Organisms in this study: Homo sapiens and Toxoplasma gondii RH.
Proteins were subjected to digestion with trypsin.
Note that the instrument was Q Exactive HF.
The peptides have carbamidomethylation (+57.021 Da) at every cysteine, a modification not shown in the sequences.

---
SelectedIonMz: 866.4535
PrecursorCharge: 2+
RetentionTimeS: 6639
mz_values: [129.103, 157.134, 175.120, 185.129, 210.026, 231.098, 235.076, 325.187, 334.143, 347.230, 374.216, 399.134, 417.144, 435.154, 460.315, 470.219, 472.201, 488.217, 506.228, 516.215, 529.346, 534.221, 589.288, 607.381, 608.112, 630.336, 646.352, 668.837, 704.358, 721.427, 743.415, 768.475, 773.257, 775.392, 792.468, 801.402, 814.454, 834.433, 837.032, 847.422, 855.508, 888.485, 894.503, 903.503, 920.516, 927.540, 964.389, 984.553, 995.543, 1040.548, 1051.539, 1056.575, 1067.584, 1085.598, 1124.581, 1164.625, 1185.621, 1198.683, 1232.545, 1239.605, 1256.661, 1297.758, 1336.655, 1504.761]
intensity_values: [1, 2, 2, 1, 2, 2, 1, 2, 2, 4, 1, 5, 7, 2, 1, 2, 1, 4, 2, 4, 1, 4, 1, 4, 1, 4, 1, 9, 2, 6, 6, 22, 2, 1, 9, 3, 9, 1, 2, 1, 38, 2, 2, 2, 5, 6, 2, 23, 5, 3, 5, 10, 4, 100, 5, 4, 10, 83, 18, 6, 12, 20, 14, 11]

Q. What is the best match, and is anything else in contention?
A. EASM(ox)VITESPAALQLR, probability 99%

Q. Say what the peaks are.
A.
mz,ion
157.134,internal AL-CO
175.120,y(1)
185.129,internal AL
235.076,internal SM(ox)
334.143,internal SM(ox)V
417.144,b(4)-H2O
435.154,b(4)
506.228,a(5)
516.215,b(5)-H2O
529.346,y(4)
534.221,b(5)
768.475,y(7)
855.508,y(8)
984.553,y(9)
1067.584,y(10)-H2O
1085.598,y(10)
1198.683,y(11)
1297.758,y(12)
Looks chimeric with: TELEAEELALQQAQR/2 at m/z 864.95, with b(2) 231.098, y(3) 374.216, y(5) 630.336, y(6) 743.415, y(7) 814.454, y(8) 927.540, y(10) 1185.621, y(11) 1256.661